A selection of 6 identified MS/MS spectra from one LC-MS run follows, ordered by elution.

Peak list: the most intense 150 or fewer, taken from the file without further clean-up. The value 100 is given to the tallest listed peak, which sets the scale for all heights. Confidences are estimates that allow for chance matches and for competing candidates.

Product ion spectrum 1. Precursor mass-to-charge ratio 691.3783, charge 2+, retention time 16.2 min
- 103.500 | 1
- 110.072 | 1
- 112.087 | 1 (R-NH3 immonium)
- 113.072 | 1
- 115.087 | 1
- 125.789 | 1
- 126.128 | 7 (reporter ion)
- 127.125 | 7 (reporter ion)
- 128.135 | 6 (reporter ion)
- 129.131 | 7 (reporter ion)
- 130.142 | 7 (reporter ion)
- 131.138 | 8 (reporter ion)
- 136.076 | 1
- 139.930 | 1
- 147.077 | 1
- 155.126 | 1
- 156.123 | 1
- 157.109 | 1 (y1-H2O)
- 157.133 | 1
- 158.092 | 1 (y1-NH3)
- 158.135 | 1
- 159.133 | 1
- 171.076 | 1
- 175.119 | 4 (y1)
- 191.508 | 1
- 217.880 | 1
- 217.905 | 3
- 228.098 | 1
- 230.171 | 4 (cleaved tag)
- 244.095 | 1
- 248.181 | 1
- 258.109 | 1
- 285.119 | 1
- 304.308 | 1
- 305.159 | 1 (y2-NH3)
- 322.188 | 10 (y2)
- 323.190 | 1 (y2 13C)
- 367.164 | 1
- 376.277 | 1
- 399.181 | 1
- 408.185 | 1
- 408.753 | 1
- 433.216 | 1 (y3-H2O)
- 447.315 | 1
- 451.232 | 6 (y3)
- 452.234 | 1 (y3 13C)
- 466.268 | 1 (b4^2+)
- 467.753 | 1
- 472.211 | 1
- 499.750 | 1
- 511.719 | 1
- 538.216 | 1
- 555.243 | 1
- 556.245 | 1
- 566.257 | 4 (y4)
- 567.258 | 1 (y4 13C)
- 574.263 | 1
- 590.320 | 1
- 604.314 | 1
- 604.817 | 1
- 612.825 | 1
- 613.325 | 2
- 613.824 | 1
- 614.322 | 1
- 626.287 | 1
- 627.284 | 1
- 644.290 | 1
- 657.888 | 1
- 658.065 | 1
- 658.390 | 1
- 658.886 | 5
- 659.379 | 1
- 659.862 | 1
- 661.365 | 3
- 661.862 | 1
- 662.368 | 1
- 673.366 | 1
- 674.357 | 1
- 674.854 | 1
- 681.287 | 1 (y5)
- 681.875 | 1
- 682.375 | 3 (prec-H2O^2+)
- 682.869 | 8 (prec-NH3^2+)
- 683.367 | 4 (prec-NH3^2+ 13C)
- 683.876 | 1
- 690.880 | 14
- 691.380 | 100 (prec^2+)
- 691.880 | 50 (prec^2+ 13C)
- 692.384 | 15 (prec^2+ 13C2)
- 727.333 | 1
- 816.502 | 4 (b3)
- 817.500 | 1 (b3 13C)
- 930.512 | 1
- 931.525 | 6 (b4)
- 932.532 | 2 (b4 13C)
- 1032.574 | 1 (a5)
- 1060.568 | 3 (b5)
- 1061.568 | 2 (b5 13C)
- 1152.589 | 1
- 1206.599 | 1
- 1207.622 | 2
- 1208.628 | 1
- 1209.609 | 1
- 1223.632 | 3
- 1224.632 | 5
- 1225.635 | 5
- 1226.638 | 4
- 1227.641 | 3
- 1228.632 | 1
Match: (+229.16)-NK(+229.16)DDEFR (confidence 0.98)

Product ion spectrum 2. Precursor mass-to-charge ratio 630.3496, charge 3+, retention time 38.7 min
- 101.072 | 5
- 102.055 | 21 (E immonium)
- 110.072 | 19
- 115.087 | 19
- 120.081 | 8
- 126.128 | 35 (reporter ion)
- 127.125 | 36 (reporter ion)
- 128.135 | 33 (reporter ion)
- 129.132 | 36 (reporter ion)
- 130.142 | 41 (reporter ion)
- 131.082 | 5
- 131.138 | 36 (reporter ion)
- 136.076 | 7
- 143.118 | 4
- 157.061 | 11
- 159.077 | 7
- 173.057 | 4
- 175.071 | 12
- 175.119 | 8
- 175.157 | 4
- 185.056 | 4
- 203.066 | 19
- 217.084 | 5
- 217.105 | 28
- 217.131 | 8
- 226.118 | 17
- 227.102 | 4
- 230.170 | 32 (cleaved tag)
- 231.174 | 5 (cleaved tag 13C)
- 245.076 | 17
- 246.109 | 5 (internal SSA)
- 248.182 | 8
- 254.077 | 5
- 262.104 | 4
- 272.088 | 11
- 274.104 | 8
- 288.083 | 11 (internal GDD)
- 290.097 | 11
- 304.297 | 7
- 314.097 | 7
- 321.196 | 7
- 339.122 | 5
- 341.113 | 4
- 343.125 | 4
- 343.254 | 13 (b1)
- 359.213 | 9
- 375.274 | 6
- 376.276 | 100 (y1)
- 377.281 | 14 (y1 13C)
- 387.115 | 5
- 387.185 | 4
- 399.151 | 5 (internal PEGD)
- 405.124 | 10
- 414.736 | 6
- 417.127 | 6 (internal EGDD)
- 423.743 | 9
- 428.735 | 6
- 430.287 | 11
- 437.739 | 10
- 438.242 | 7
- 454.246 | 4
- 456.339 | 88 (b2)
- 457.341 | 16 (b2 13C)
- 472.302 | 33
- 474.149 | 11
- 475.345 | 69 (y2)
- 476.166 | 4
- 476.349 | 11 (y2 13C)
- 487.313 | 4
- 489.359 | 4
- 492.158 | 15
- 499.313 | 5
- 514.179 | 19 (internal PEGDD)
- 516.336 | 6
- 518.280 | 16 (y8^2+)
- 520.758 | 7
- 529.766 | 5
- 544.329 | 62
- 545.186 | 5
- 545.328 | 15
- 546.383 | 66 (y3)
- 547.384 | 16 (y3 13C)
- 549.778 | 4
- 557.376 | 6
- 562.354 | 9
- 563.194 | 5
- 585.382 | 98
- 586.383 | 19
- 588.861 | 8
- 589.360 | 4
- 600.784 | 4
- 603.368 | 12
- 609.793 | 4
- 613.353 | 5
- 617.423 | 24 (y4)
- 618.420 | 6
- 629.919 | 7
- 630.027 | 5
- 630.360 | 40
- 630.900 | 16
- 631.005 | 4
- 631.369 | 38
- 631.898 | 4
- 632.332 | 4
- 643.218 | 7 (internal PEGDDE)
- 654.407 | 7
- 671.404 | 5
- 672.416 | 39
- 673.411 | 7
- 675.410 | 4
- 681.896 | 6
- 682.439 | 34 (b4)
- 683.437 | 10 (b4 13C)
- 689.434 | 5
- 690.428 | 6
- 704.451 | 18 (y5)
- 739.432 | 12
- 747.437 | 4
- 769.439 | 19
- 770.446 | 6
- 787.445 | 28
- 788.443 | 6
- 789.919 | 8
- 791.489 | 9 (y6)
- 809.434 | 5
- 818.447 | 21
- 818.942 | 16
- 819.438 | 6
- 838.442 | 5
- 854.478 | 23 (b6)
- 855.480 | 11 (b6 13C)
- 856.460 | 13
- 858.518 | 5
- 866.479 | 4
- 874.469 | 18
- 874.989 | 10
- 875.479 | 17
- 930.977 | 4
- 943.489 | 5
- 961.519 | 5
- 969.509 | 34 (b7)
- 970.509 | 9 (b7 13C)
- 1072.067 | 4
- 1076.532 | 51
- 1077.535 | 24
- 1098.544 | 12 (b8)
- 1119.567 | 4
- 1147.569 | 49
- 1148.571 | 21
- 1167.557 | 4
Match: (+229.16)-LLPEGDDESSAAVK(+229.16) (confidence 0.98)

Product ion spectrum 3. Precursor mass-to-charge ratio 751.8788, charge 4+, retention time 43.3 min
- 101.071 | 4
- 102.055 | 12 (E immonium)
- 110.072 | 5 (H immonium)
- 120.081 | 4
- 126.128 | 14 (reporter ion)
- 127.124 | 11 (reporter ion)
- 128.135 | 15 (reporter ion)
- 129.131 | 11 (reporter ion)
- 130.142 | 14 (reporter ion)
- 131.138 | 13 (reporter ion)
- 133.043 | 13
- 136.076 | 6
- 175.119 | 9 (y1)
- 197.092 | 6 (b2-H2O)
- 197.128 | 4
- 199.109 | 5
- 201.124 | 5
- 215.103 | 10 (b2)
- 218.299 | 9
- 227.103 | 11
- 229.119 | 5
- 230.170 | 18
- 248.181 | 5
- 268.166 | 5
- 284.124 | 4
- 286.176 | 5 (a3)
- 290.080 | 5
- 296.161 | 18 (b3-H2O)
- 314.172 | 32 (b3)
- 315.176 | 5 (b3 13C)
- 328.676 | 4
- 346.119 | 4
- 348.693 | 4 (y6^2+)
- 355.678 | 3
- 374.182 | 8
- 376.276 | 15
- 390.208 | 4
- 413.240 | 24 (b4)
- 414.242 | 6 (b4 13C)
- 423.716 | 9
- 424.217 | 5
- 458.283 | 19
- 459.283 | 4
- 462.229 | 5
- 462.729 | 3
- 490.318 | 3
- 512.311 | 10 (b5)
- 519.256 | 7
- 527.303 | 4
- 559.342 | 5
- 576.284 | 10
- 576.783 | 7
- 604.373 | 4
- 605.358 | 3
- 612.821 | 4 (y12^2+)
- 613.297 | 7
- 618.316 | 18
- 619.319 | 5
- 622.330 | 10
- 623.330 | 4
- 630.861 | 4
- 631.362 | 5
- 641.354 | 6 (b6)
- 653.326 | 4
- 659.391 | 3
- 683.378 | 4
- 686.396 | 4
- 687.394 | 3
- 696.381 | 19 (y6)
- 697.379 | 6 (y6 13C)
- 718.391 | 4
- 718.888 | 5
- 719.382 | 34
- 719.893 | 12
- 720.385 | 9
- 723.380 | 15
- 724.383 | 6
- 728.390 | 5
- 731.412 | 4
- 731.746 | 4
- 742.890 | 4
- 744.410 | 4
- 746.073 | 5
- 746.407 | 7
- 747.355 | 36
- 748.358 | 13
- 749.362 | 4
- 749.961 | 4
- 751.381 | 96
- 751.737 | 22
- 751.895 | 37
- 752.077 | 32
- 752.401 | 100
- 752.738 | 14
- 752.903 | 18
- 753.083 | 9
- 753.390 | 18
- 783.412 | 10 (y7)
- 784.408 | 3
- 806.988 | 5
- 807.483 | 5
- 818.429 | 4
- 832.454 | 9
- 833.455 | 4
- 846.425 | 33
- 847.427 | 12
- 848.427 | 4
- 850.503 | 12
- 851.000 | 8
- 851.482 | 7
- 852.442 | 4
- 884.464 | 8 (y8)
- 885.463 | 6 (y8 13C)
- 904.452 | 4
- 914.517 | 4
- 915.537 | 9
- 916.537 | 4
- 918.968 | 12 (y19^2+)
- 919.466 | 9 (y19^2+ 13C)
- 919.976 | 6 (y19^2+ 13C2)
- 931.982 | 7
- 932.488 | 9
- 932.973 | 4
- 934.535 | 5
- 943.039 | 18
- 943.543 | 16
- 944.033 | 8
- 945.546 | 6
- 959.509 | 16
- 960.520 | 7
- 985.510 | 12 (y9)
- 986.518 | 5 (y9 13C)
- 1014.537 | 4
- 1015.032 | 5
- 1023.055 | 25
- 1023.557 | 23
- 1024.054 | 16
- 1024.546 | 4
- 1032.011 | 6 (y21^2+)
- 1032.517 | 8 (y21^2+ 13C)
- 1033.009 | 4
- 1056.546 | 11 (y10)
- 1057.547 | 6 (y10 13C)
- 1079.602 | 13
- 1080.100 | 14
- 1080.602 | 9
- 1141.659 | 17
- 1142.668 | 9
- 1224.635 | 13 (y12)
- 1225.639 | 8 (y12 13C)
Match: (+42.01)-ATVVVEATEPEPSGSIGNPAATTSPSLSHR (confidence 0.99)

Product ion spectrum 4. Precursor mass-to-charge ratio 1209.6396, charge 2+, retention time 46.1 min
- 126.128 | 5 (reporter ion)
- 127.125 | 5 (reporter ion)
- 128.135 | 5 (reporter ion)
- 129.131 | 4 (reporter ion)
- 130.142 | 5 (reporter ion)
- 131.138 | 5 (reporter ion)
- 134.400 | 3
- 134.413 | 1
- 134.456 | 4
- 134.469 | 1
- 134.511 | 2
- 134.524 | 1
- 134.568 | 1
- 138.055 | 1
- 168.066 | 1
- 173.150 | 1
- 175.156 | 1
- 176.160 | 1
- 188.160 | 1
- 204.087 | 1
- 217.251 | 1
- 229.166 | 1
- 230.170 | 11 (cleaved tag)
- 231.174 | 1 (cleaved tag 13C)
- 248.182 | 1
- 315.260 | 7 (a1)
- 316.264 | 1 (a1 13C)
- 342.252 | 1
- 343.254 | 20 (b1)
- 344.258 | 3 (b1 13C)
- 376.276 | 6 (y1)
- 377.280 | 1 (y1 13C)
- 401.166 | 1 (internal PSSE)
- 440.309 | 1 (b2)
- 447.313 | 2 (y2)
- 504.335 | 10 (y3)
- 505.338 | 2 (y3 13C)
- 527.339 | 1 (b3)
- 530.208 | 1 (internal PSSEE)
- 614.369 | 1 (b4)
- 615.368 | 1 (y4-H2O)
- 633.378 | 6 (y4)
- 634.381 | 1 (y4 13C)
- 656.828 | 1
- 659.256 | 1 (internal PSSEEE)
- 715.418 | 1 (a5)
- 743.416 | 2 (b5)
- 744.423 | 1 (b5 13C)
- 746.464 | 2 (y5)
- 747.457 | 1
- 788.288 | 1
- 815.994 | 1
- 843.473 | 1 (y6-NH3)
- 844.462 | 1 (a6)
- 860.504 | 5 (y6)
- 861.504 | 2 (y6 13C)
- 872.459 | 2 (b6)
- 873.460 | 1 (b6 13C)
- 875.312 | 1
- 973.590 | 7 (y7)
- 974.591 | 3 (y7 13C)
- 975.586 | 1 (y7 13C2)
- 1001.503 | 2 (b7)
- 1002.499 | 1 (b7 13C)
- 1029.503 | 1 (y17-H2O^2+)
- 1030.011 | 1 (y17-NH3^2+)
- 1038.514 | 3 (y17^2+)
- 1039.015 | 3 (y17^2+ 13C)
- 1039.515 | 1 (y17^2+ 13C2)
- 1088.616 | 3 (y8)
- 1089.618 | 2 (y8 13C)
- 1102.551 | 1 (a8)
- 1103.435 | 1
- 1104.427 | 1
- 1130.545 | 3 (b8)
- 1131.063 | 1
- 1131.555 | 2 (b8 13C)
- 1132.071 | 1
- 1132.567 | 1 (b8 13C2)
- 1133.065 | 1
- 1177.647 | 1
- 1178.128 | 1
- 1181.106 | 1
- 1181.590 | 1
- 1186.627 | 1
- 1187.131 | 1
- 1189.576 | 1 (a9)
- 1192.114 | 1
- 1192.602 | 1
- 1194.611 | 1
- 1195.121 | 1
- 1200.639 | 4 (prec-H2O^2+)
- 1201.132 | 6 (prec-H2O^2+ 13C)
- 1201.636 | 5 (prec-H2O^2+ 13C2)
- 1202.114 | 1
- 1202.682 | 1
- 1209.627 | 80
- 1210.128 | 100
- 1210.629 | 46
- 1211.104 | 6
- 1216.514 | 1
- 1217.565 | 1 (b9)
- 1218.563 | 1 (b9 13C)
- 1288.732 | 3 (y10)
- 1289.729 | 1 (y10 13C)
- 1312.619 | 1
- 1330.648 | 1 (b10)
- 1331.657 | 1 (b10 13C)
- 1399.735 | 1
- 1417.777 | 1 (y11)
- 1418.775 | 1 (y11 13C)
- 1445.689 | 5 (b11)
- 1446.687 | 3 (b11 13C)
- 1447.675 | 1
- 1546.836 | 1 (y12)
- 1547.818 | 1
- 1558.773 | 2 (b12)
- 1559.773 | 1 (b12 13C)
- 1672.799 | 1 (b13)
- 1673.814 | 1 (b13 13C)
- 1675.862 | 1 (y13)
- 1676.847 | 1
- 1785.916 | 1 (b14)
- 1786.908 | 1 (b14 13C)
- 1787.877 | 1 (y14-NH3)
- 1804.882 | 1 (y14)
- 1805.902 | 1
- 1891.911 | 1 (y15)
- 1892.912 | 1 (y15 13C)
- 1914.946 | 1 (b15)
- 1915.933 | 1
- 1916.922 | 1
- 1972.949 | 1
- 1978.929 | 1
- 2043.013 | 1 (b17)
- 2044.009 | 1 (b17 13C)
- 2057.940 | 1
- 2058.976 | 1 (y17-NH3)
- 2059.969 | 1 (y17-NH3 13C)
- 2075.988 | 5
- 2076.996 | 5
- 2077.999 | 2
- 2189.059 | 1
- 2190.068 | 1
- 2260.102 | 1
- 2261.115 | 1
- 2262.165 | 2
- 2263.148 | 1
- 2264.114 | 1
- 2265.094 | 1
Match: (+229.16)-LPSSEEEESLDINIEGAK(+229.16) (confidence 0.99)

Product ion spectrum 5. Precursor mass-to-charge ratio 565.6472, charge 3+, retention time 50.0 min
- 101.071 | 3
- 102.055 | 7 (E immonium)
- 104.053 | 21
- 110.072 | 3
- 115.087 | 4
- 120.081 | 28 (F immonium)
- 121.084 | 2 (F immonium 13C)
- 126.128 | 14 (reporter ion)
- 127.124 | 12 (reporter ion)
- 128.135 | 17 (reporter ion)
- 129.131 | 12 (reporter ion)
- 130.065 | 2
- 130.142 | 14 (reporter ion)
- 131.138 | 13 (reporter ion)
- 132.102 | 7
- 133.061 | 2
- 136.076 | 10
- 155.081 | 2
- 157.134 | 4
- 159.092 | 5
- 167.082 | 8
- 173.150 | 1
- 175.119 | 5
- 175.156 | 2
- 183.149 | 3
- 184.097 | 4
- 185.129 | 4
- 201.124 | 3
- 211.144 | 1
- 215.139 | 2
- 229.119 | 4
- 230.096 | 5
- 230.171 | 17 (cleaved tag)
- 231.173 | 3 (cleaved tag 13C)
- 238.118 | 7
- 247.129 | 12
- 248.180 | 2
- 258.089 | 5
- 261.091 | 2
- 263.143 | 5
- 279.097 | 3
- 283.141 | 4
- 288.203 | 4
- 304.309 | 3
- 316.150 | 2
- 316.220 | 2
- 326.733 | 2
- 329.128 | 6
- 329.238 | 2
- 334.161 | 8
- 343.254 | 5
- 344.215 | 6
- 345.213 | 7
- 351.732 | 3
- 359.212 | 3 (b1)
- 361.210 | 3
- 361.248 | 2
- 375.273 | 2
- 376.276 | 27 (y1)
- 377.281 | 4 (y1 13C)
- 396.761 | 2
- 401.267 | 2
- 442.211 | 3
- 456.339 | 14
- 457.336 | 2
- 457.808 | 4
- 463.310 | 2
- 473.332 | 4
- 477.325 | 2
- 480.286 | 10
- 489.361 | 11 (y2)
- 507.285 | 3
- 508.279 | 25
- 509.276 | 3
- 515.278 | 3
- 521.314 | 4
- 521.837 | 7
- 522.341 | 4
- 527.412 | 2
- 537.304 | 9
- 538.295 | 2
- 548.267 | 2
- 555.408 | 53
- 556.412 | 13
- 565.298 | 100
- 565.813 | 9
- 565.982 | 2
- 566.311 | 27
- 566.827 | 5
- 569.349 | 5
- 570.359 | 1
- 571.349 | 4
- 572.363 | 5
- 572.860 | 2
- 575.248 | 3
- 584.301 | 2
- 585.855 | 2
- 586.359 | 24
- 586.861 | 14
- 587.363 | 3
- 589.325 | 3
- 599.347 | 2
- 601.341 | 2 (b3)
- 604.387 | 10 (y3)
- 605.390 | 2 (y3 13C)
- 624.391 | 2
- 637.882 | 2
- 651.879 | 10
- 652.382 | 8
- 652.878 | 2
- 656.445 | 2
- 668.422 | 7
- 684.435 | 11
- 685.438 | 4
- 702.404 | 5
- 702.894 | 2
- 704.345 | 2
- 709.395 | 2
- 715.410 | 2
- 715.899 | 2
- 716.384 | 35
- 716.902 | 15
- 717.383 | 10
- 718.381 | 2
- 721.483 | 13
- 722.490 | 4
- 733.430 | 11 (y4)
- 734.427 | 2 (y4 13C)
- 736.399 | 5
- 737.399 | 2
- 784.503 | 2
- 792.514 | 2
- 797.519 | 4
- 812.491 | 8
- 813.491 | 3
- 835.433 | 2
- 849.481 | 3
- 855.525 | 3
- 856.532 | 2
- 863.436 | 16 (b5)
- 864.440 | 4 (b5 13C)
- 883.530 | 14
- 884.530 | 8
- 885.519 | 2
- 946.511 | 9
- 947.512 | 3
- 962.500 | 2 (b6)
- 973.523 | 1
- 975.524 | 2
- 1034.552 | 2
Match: (+229.16)-ELEDFVEDLK(+229.16) (confidence 0.99)

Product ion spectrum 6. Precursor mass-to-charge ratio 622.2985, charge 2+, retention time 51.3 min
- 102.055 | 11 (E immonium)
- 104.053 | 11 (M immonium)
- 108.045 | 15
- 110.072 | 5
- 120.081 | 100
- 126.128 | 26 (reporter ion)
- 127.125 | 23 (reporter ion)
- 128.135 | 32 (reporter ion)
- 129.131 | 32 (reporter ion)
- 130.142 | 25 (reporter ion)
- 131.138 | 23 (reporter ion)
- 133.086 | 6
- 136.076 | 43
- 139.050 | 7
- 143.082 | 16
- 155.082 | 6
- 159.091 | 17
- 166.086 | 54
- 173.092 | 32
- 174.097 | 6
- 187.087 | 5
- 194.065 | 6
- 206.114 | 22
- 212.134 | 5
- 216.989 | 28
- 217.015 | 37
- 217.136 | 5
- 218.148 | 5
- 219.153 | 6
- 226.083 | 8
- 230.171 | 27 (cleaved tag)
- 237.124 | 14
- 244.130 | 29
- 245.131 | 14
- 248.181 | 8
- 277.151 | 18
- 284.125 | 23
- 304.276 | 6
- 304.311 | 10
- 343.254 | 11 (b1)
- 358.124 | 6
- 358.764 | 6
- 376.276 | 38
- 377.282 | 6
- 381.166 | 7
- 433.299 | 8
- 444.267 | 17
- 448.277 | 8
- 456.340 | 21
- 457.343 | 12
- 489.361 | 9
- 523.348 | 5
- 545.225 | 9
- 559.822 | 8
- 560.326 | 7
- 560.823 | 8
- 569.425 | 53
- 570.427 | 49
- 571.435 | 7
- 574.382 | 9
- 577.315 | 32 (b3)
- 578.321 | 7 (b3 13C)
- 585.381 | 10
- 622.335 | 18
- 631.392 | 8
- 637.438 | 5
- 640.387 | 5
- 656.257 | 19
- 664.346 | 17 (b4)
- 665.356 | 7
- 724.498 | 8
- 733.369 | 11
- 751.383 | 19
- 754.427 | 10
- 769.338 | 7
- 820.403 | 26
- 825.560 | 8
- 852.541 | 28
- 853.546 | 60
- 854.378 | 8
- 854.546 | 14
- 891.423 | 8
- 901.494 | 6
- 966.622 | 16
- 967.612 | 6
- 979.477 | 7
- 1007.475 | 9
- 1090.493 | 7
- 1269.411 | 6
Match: (+229.16)-LM(+15.99)SSM(+15.99)EER (confidence 0.90)

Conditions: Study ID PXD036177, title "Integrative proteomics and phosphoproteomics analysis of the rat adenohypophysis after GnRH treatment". This sample is of Rattus norvegicus origin. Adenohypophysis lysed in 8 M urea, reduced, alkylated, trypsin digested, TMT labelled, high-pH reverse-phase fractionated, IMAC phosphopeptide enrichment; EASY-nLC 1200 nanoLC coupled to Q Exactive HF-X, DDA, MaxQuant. The sample: material: adenohypophysis; multiplexed conditions: negative control and GnRH (gonadorelin) treated. The proteins underwent trypsin digestion. MS2 fragmentation method: HCD.